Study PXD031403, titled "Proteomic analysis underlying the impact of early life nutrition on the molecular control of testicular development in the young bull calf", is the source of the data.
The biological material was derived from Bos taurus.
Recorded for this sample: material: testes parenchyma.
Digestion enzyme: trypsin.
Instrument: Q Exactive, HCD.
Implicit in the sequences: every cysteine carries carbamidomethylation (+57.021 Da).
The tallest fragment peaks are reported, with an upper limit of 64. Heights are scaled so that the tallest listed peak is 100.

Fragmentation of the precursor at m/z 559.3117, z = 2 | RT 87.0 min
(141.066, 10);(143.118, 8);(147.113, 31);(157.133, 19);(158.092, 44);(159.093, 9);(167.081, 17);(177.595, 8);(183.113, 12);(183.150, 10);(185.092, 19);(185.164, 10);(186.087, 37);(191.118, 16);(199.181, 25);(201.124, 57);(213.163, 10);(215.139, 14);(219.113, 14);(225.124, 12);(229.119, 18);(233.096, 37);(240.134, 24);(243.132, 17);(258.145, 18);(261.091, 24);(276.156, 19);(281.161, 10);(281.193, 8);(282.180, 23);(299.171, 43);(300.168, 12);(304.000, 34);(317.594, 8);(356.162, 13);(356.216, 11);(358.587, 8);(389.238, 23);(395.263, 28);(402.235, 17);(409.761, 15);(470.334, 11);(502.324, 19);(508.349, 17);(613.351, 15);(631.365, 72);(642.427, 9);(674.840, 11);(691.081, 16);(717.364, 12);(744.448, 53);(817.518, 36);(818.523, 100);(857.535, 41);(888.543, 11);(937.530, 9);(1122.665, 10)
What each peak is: 147.113 (y1); 233.096 (a2); 258.145 (y2-H2O); 261.091 (b2); 276.156 (y2); 356.162 (b3-H2O); 356.216 (internal LIE); 389.238 (y3); 502.324 (y4); 613.351 (y5-H2O); 631.365 (y5); 744.448 (y6); 857.535 (y7)
Putative IDs:
  EMLIEIIEK	99%
PTMs: none | Elemental formula: C50H88N10O16S | Monoisotopic mass: 1116.6100 Da | Intensity explained: 30% | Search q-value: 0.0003 | Protein: AP-3 complex subunit beta-1 (AP3B1, Q32PG1) | Order not fixed by the main ion series: E1-M2